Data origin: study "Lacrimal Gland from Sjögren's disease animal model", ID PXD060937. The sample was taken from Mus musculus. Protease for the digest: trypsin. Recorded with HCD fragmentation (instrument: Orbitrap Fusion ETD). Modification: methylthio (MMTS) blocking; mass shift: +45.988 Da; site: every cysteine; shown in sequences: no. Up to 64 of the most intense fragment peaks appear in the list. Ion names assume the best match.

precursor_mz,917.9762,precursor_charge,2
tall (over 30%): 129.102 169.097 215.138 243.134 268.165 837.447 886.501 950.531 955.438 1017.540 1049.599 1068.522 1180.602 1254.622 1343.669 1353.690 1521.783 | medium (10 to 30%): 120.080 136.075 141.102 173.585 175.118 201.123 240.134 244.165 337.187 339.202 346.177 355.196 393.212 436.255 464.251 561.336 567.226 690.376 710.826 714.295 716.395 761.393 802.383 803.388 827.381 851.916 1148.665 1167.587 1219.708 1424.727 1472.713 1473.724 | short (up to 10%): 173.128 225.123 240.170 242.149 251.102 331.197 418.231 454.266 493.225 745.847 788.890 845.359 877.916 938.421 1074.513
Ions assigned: y11 (1254.622) | y9 (1068.522) | y14 (1521.783) | y8 (955.438) | y12 (1353.690) | internal-PAV (268.165) | y1-H2O (129.102) | a2 (215.138) | b2 (243.134) | y7 (827.381) | y6 (714.295) | y10 (1167.587) | y14^2 (761.393) | y13 (1424.727) | imm. F (120.080) | y2 (244.165) | y5 (567.226) | internal-APA (240.134) | b5-H2O (464.251) | internal-PAVS (355.196) | b4-H2O (393.212) | internal-APAV (339.202) | internal-PAVSV (454.266) | y3 (331.197) | b2-H2O (225.123) | y4 (418.231)
Best candidate: ELAPAVSVLQLFCSSPK, 99%
PTMs: only the fixed ones
Molecular formula: C82H135N19O24S2
Calculated monoisotopic mass: 1833.9369 Da
Precursor error: +0.5 ppm
Bonds covered: 14 of 16
Order not fixed by the main ion series: E1-L2, P16-K17